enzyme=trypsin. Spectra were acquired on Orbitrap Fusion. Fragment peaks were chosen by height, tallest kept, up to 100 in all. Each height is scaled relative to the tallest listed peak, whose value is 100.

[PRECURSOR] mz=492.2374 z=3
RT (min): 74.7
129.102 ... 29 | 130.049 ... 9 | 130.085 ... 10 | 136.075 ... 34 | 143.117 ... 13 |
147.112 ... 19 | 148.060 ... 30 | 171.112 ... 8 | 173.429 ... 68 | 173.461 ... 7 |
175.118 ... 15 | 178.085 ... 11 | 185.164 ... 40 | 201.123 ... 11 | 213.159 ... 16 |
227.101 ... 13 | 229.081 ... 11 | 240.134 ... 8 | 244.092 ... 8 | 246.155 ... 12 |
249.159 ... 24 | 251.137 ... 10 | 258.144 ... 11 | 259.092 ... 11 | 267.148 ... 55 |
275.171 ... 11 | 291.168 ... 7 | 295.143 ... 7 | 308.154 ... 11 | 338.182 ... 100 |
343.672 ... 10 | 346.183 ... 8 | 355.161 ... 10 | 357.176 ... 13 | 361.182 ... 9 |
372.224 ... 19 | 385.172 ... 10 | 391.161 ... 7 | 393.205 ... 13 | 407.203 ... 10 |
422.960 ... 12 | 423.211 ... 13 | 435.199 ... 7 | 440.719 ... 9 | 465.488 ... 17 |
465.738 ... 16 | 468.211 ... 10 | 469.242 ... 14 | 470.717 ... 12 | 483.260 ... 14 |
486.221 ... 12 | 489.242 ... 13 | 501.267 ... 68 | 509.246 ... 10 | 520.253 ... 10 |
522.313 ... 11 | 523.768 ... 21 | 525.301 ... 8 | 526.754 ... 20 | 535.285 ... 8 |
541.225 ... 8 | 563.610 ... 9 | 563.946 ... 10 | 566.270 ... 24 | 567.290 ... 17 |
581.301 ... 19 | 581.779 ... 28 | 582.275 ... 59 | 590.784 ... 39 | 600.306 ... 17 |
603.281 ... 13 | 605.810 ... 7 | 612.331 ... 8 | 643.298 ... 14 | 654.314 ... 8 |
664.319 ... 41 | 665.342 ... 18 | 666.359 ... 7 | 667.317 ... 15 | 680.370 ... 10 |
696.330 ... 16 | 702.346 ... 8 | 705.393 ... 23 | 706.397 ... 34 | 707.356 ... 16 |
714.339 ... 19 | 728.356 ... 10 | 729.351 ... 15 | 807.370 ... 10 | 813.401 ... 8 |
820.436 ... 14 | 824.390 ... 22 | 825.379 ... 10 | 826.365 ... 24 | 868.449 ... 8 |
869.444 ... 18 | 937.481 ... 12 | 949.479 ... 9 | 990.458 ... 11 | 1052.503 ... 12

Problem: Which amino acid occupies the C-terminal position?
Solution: Arginine, i.e. R.

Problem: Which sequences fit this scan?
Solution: FFQDLQDKDYR, high

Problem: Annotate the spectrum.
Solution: 136.08: imm(Y) | 175.12: y(1) | 267.15: a(2) | 295.14: b(2) | 338.18: y(2) | 357.18: QDL internal | 391.16: FQD internal | 435.20: y(3)-H2O | 469.24: y(7) 2+ | 526.75: y(8) 2+ | 581.30: y(4) | 581.78: y(9)-H2O 2+ | 582.28: y(9)-NH3 2+ | 590.78: y(9) 2+ | 664.32: y(10) 2+ | 696.33: y(5) | 807.37: y(6)-NH3 | 824.39: y(6) | 937.48: y(7) | 1052.50: y(8)